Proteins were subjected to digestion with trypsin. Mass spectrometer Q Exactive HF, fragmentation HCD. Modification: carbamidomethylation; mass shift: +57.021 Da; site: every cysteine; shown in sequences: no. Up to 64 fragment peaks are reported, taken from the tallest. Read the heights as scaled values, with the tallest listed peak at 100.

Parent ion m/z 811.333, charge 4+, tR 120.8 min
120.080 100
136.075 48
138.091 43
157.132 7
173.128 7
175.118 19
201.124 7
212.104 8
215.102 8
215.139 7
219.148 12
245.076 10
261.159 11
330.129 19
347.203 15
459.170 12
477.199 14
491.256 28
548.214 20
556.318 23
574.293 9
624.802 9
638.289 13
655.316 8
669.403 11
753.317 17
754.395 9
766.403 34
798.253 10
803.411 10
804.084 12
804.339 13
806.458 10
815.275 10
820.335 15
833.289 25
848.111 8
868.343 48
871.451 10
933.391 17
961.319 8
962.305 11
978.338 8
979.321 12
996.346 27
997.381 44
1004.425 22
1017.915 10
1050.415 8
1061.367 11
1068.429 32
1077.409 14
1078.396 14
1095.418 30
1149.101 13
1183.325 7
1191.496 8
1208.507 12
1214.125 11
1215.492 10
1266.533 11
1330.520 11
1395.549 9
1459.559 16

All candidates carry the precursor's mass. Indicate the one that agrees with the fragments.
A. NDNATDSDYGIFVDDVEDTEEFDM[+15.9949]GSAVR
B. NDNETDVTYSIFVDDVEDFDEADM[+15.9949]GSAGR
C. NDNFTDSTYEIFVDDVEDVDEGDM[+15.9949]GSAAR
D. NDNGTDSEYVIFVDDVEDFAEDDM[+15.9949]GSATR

D; NDNGTDSEYVIFVDDVEDFAEDDM[+15.9949]GSATR.

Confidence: secure
Labelled peaks:
175.118	y1
347.203	y3
491.256	y5
638.289	y6
753.317	y7
868.343	y8
997.381	y9
1068.429	y10
1215.492	y11
1330.520	y12
1459.559	y13
1017.915	y18^2+
833.289	b8
996.346	b9
1095.418	b10
1208.507	b11
574.293	y6-64
933.391	y9-64
1004.425	y10-64
1050.415	y10-18
815.275	b8-18
978.338	b9-18
979.321	b9-17
1077.409	b10-18
1078.396	b10-17
215.102	int. VD
245.076	int. ED
261.159	int. IF
330.129	int. VDD
459.170	int. DDVE
477.199	int. FVDD
120.080	immonium F
136.075	immonium Y